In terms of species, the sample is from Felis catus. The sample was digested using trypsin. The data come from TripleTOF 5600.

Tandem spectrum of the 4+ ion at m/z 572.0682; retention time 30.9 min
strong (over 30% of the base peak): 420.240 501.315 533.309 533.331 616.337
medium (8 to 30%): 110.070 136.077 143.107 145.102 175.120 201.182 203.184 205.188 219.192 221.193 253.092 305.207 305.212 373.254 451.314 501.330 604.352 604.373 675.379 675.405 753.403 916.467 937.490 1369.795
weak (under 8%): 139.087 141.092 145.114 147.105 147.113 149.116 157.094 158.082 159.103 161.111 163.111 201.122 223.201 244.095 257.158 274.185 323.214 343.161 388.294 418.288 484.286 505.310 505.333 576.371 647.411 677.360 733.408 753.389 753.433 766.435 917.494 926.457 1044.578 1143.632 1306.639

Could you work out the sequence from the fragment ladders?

Precursor: m/z 572.0682; charge: 4+; neutral mass: 2284.244 Da.

From the C-terminus, the y series, with water plus one proton (19.018) as its origin:
y1 175.120: +156.102 = R
y2 274.185: +99.065 = V
y3 373.254: +99.069 = V
y4 501.315: +128.061 = Q
y5 616.337: +115.022 = D
y6 753.403: +137.066 = H
y7 916.467: +163.064 = Y
Gap between the last y ion and the whole peptide (MH+): 1368.78 = a stretch that the mass alone does not identify

b ions: N-terminus first, starting mass one proton (1.007):
b1 420.240: +419.233 = D with the terminal +304.21
b2 533.331: +113.091 = L/I
b3 604.352: +71.021 = A
b4 675.405: +71.053 = A
b6 937.490: +262.085 = a gap, perhaps D + F, or M + M
b7 1369.795: +432.305 = K(+304.21)

Putting the steps together: (itraq8)-DLAA[262.085 Da]K(itraq8)YHDQVVR. This is not a full sequence. Leu and Ile weigh the same, so both are written L.

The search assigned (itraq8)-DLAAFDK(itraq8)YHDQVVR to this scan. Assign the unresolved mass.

262.085: FD, 262.095 by calculation
Calculated mass 2284.243 Da; observed 2284.244 Da.

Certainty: 99%
Assigned peaks:
  110.070 imm H
  136.077 imm Y
  175.120 y1
  244.095 internal DQ
  253.092 internal HD
  257.158 y2-NH3
  274.185 y2
  305.212 cleaved tag
  343.161 internal DQV
  373.254 y3
  420.240 b1
  484.286 y4-NH3
  501.315 y4
  505.333 a2
  533.331 b2
  576.371 a3
  604.352 b3
  616.337 y5
  675.405 b4
  753.403 y6
  766.435 internal AFDK(itraq8)
  916.467 y7
  937.490 b6
  1369.795 b7